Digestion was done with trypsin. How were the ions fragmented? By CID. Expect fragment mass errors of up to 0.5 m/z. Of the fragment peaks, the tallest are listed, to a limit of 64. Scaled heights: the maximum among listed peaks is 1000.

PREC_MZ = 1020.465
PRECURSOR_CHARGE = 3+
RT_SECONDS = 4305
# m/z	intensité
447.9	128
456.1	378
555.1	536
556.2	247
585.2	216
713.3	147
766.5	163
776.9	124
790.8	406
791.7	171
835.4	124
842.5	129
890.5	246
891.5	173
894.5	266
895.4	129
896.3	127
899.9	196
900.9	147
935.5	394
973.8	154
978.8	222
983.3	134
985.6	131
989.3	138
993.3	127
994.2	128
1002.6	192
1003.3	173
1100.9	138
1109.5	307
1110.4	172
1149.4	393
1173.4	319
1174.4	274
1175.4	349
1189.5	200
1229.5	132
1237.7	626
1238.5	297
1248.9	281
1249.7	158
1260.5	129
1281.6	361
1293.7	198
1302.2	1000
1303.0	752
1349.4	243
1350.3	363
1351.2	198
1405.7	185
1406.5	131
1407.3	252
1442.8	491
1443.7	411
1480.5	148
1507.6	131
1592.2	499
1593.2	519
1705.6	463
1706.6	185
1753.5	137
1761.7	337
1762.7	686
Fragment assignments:
1302.2: b24²⁺
1237.7: b23²⁺
1442.8: b27²⁺
935.5: b18²⁺
456.1: y4
1350.3: b25²⁺
1173.4: b22²⁺
1109.5: b21²⁺
1407.3: b26²⁺
978.8: b19²⁺
585.2: y5
1189.5: y10
899.9: b17²⁺
973.8: y18²⁺
713.3: y6
1260.5: y11
842.5: y16-H2O²⁺
835.4: b16²⁺
Sequences that fit:
1. DHGEVGMEEEPFALGAEASNFQQEPIAR isolated at M+1 | 90%
Mods: none
Molecular formula: C131H196N36O47S
Calculated monoisotopic mass: 3057.3774 Da
Share of listed intensity explained: 33%
Backbone bonds with an ion: 12 of 27
Order not fixed by the main ion series: D1-E10, P11-A16, N20-F21